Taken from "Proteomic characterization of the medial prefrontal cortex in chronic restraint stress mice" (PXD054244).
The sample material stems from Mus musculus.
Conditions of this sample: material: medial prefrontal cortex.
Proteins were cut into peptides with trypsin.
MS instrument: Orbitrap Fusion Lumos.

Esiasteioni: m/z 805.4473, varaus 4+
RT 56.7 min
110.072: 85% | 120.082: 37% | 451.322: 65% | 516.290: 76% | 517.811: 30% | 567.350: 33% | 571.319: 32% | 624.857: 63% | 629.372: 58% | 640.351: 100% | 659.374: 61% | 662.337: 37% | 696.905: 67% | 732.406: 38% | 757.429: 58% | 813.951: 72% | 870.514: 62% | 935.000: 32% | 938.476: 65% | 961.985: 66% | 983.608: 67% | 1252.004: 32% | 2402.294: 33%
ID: [TMTpro]-HIQHTLVDSQSQEDISLLLQLVQNR
Probability correct: 0.90
Modified residues: a TMTpro tag on the N-terminus | Molecular formula: C133[13C]7H233N39[15N]2O45 | Calculated monoisotopic mass: 3217.7380 Da | Precursor mass error: +6.9 ppm | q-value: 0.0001 | Protein: Protein PALS1 (Pals1, Q9JLB2) | Residues: 133-157 | Organism: Mus musculus | Stretches of unproven order: H1-L6, S9-Q10, S11-D14, I15-L17, V22-R25
Peak labels: 110.072 is imm. H; 516.290 is y(4); 517.811 is b(6)^2; 567.350 is b(7)^2; 624.857 is b(8)^2; 629.372 is y(5); 659.374 is b(9)-H2O^2; 732.406 is b(10)^2; 757.429 is y(6); 870.514 is y(7); 961.985 is b(14)^2; 983.608 is y(8)